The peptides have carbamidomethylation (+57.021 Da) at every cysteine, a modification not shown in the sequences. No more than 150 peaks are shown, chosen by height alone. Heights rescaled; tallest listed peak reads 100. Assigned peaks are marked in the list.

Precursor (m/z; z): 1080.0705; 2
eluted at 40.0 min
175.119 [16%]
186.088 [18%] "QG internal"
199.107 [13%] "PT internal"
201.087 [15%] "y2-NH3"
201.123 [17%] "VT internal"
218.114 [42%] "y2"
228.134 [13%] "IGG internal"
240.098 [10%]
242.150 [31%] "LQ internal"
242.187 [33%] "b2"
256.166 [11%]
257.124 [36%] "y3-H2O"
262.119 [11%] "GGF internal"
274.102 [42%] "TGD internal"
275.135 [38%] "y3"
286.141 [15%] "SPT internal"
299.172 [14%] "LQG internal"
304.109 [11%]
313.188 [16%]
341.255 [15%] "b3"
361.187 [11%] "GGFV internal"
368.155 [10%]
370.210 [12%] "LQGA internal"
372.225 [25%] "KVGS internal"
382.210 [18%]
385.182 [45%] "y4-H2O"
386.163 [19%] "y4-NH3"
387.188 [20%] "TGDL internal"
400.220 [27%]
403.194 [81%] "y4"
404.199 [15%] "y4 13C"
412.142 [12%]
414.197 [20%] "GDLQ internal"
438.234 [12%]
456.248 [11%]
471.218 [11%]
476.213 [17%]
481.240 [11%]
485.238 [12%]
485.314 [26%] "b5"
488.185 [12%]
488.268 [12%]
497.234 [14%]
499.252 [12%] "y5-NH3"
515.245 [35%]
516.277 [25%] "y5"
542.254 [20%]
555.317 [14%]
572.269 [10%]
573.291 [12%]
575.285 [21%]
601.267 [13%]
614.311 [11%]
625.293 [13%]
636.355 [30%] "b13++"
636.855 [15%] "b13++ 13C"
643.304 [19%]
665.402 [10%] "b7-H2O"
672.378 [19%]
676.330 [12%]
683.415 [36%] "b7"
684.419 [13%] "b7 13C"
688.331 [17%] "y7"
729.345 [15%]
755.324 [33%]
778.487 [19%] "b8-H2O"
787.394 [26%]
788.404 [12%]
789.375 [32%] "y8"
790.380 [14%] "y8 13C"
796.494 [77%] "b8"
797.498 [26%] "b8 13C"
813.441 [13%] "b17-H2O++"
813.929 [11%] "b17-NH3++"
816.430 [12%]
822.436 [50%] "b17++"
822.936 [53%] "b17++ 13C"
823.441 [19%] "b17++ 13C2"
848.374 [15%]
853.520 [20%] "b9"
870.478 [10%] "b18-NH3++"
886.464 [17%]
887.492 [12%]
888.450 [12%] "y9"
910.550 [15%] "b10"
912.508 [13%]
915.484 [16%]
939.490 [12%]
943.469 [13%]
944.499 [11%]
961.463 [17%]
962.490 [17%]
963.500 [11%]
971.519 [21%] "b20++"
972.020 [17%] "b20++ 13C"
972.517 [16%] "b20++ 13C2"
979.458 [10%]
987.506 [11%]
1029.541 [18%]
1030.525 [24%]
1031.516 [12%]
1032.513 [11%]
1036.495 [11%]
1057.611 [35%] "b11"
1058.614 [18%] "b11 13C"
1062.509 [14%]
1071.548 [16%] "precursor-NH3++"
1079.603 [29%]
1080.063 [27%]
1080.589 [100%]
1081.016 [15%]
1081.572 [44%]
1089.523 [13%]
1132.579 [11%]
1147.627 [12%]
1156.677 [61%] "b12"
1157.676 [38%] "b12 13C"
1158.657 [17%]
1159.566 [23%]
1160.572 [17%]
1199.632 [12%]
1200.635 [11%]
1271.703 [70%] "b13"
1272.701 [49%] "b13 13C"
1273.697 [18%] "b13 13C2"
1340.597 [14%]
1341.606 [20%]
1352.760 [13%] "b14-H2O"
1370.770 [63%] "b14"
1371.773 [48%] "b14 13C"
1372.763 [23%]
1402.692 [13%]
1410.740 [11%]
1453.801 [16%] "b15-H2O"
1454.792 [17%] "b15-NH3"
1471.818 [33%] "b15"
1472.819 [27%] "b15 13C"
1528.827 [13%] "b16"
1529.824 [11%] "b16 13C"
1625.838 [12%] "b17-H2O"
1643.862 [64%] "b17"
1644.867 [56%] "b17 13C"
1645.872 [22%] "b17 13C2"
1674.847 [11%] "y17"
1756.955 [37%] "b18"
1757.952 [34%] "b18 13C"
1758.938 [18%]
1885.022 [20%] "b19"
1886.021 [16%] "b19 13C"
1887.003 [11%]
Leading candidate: IKVGSPTIGGFVDVTGDLQGAQ
Estimated confidence: confident
Formula: C95H155N25O32 | Calculated monoisotopic mass: 2158.1270 Da | Intensity explained: 62% | Precursor neutral mass: 2158.126 Da | Peptide ends: one end was not made by the enzyme | Order taken from the database: I1-K2, G4-S5, P6-T7, A21-Q22

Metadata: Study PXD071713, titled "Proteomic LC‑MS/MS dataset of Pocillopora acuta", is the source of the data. Derived from Pocillopora acuta. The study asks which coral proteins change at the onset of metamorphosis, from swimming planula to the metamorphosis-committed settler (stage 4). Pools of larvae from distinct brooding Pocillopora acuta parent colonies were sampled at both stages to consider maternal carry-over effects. Enzyme used for proteolysis: trypsin. Fragmentation was carried out by HCD, with Q Exactive HF as the instrument.